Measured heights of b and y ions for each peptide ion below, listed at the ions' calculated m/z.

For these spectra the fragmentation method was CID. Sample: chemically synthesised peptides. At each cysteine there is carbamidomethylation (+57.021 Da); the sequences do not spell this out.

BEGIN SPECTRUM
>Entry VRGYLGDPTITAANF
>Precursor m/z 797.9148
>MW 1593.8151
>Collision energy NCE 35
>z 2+
256.177; 10 b2 / 280.129; 120 y2 / 313.198; 10 b3 / 351.166; 80 y3 / 422.203; 60 y4 / 476.262; 40 b4
523.251; 250 y5 / 536.793; 30 b10^2 / 587.317; 60 b11^2 / 589.346; 150 b5 / 622.835; 160 b12^2 / 636.335; 50 y6
646.367; 70 b6 / 658.354; 400 b13^2 / 715.375; 999 b14^2 / 761.394; 739 b7 / 834.436; 450 y8 / 858.447; 20 b8
949.463; 20 y9 / 959.495; 100 b9 / 1006.484; 80 y10 / 1072.579; 849 b10 / 1119.568; 50 y11 / 1173.626; 240 b11
1244.663; 290 b12 / 1315.700; 450 b13 / 1339.653; 30 y13
END SPECTRUM

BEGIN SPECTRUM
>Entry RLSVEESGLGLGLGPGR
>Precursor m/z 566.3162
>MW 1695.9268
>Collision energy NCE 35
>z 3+
329.193; 160 y3 / 363.716; 10 y8^2 / 386.215; 500 y4 / 420.259; 10 y9^2 / 486.261; 50 b9^2 / 499.299; 80 y5
514.772; 70 b10^2 / 556.320; 180 y6 / 599.825; 120 b12^2 / 656.367; 999 b13^2 / 669.404; 20 y7 / 670.862; 20 y14^2
684.878; 410 b14^2 / 714.378; 10 b6 / 726.426; 50 y8 / 761.915; 30 b16^2 / 858.432; 20 b8 / 971.516; 10 b9
1028.537; 30 b10
END SPECTRUM

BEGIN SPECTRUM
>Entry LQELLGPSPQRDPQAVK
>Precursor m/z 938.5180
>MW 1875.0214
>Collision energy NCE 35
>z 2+
317.218; 20 y3 / 371.193; 30 b3 / 484.277; 30 b4 / 542.330; 519 y5 / 597.361; 10 b5 / 640.341; 20 y12^2
696.883; 20 y13^2 / 751.435; 10 b7 / 753.425; 60 y14^2 / 780.412; 20 b14^2 / 813.458; 20 y7 / 815.931; 50 b15^2
817.947; 40 y15^2 / 838.467; 10 b8 / 865.465; 80 b16^2 / 1038.569; 50 y9 / 1219.679; 40 b11 / 1222.654; 80 y11
1279.675; 150 y12 / 1334.706; 999 b12 / 1392.759; 30 y13 / 1559.818; 30 b14 / 1630.855; 40 b15 / 1729.923; 20 b16
END SPECTRUM

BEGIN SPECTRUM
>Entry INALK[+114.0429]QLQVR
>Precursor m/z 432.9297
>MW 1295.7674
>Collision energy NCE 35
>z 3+
175.119; 60 y1 / 201.627; 20 y3^2 / 228.134; 250 b2 / 258.169; 50 y4^2 / 274.187; 170 y2 / 299.171; 220 b3
322.198; 70 y5^2 / 327.700; 90 b5^2 / 391.730; 150 b6^2 / 402.246; 749 y3 / 412.255; 190 b4 / 443.267; 240 y6^2
448.272; 190 b7^2 / 499.809; 270 y7^2 / 512.301; 60 b8^2 / 515.330; 360 y4 / 535.327; 999 y8^2 / 561.835; 30 b9^2
592.349; 509 y9^2 / 643.389; 160 y5 / 654.393; 60 b5 / 782.452; 50 b6 / 895.536; 20 b7
END SPECTRUM

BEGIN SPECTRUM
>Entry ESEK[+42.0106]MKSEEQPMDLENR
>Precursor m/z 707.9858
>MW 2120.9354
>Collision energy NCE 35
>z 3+
289.162; 50 y2 / 346.124; 20 b3 / 389.182; 20 y6^2 / 418.204; 80 y3 / 437.708; 619 y7^2 / 496.224; 10 b8^2
501.737; 70 y8^2 / 516.230; 30 b4 / 531.289; 110 y4 / 560.745; 80 b9^2 / 566.259; 30 y9^2 / 624.774; 330 b10^2
630.780; 70 y10^2 / 646.315; 240 y5 / 647.271; 120 b5 / 673.301; 60 b11^2 / 674.296; 50 y11^2 / 738.821; 110 b12^2
775.365; 20 b6 / 777.356; 110 y6 / 796.334; 30 b13^2 / 803.864; 130 y13^2 / 852.876; 30 b14^2 / 862.398; 10 b7
874.409; 999 y7 / 888.916; 20 y14^2 / 917.398; 30 b15^2 / 953.438; 50 y15^2 / 974.419; 70 b16^2 / 991.440; 40 b8
1002.467; 40 y8 / 1120.483; 70 b9 / 1131.510; 10 y9 / 1248.541; 140 b10
END SPECTRUM